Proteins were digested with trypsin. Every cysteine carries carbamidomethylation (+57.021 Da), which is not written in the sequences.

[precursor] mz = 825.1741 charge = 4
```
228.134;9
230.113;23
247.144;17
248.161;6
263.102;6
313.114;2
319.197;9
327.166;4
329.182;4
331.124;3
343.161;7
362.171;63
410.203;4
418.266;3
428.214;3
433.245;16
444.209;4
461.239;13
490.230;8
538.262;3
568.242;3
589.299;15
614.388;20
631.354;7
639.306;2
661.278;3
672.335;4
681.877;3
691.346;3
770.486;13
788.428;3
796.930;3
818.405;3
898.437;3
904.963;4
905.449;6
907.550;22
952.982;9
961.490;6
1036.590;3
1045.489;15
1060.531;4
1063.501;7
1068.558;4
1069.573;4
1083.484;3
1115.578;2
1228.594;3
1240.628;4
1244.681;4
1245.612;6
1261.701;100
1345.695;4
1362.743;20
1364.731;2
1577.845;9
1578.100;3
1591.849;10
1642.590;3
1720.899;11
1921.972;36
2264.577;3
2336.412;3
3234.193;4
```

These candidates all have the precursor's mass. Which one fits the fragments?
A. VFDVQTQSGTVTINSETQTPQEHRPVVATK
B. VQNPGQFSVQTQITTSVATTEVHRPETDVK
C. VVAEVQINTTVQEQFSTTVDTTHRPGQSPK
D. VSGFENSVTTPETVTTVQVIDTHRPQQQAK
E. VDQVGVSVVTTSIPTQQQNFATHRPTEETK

A
Matched ions (b and y): 22 for A, 1 for B, 0 for C, 0 for D and 3 for E.

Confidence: confident
Fragment assignments: 248.161 = y2, 319.197 = y3, 418.266 = y4, 614.388 = y6, 770.486 = y7, 907.550 = y8, 1036.590 = y9, 1261.701 = y11, 631.354 = y11^2, 1362.743 = y12, 681.877 = y12^2, 1591.849 = y14, 1720.899 = y15, 1921.972 = y17, 961.490 = y17^2, 1068.558 = y19^2, 247.144 = b2, 362.171 = b3, 461.239 = b4, 589.299 = b5, 818.405 = b7, 1063.501 = b10, 1244.681 = y11-NH3, 952.982 = y17-NH3^2, 672.335 = b6-H2O, 1045.489 = b10-H2O, 1245.612 = b12-H2O, 433.245 = a4, 228.134 = int. VQ, 230.113 = int. QT, 263.102 = int. FD, 313.114 = int. NSE-H2O, 327.166 = int. QTP, 329.182 = int. VQT, 331.124 = int. NSE, 343.161 = int. DVQ, 428.214 = int. TQTP, 444.209 = int. DVQT, 490.230 = int. FDVQ